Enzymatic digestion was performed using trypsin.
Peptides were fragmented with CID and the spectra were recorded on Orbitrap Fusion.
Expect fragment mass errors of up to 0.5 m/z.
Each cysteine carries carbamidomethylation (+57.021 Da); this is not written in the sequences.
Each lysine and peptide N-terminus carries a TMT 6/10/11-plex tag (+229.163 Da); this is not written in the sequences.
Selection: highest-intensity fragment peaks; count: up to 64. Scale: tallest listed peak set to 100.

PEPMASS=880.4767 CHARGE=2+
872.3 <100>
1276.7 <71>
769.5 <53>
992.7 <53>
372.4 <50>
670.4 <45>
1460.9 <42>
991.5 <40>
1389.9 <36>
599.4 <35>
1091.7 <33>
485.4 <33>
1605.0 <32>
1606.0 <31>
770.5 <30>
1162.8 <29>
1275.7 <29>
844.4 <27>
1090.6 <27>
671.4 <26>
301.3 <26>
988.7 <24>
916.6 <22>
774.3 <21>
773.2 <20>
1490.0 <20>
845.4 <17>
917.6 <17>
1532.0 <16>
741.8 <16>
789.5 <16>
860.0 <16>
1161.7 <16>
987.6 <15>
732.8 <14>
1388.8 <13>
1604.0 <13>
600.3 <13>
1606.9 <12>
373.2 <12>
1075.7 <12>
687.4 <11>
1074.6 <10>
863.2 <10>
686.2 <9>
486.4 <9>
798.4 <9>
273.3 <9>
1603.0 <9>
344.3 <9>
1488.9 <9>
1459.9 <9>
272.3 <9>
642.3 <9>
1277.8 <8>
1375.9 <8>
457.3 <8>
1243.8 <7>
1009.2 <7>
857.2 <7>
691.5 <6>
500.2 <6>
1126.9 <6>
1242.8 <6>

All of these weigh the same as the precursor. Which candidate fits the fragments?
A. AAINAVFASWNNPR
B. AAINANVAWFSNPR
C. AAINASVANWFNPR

(A)
Matched b and y fragment ions: 21 for A, 12 for B and 12 for C.

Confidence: confident
Annotation: 272.3 -> y2, 500.2 -> y4, 686.2 -> y5, 773.2 -> y6, 844.4 -> y7, 991.5 -> y8, 1090.6 -> y9, 1161.7 -> y10, 1275.7 -> y11, 1388.8 -> y12, 1459.9 -> y13, 301.3 -> b1, 372.4 -> b2, 485.4 -> b3, 599.4 -> b4, 670.4 -> b5, 769.5 -> b6, 916.6 -> b7, 987.6 -> b8, 1074.6 -> b9, 1488.9 -> b12, 1242.8 -> b10-18, 1243.8 -> b10-17, 273.3 -> a1, 344.3 -> a2, 457.3 -> a3, 642.3 -> a5, 872.3 -> p-17(2+), 373.2 -> b2 iso1, 486.4 -> b3 iso1, 600.3 -> b4 iso1, 770.5 -> b6 iso1, 845.4 -> y7 iso1